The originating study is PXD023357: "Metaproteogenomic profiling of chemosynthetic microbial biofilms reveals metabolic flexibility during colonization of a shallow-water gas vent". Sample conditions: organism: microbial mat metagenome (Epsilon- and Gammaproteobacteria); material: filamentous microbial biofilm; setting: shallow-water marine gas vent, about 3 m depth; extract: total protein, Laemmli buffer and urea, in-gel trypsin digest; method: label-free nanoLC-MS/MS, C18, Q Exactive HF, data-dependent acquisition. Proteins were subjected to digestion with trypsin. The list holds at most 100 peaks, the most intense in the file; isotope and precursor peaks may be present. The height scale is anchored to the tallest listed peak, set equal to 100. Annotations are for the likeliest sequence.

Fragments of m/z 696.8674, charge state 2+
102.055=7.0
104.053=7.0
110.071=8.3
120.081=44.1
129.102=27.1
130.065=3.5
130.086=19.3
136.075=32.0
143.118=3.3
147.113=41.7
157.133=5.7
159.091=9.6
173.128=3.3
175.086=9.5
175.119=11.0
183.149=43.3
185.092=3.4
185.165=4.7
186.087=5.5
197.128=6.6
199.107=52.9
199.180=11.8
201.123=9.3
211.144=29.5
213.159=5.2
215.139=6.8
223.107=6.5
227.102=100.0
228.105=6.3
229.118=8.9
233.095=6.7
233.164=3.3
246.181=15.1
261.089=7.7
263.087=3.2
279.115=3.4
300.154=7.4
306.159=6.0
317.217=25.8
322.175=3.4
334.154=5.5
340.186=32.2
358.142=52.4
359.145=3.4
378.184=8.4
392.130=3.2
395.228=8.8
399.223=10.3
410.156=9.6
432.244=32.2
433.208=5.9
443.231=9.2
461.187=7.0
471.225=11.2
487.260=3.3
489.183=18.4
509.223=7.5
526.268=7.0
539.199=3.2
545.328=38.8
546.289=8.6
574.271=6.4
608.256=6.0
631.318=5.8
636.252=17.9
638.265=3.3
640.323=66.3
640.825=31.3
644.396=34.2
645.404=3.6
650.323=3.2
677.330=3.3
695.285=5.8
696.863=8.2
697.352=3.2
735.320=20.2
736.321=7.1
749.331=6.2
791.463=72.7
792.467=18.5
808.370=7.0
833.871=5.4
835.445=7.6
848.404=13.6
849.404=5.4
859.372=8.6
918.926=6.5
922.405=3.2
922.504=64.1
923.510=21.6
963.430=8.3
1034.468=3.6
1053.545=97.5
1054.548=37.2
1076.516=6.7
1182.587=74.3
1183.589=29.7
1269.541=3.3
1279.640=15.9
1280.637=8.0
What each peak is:
- immonium E, 102.055
- immonium M, 104.053
- immonium F, 120.081
- y1-H2O, 129.102
- y1-NH3, 130.086
- y1, 147.113
- a2, 183.149
- internal VI-CO, 185.165
- internal PE-CO, 199.107
- internal ID-CO, 201.123
- b2, 211.144
- internal VI, 213.159
- internal PE, 227.102
- internal PE iso1, 228.105
- internal ID, 229.118
- internal EM-CO, 233.095
- y2, 246.181
- internal EM, 261.089
- internal MM, 263.087
- internal MF, 279.115
- internal IDA, 300.154
- y3, 317.217
- b3-H2O, 322.175
- b3, 340.186
- internal PEM, 358.142
- internal PEM iso1, 359.145
- internal MFV, 378.184
- internal EMM, 392.130
- internal VIDA, 399.223
- internal MMF, 410.156
- y4, 432.244
- a4, 443.231
- b4, 471.225
- internal PEMM, 489.183
- internal MMFV, 509.223
- internal EMMF, 539.199
- y5, 545.328
- y11-H2O^2, 631.318
- internal PEMMF, 636.252
- y11^2, 640.323
- y11^2 iso1, 640.825
- y6, 644.396
- y6 iso1, 645.404
- precursor^2, 696.863
- internal PEMMFV, 735.320
- internal PEMMFV iso1, 736.321
- b6, 749.331
- y7, 791.463
- y7 iso1, 792.467
- b7, 848.404
- b7 iso1, 849.404
- y8, 922.504
- y8 iso1, 923.510
- y9, 1053.545
- y9 iso1, 1054.548
- b9, 1076.516
- y10, 1182.587
- y10 iso1, 1183.589
- y11, 1279.640
- y11 iso1, 1280.637
ID: LPEMMFVIDAVK
ID confidence: 99%
Monoisotopic mass: 1391.7193 Da | Mass error: +0.7 ppm | Backbone bonds with an ion: 11 of 11 | Stretches of unproven order: none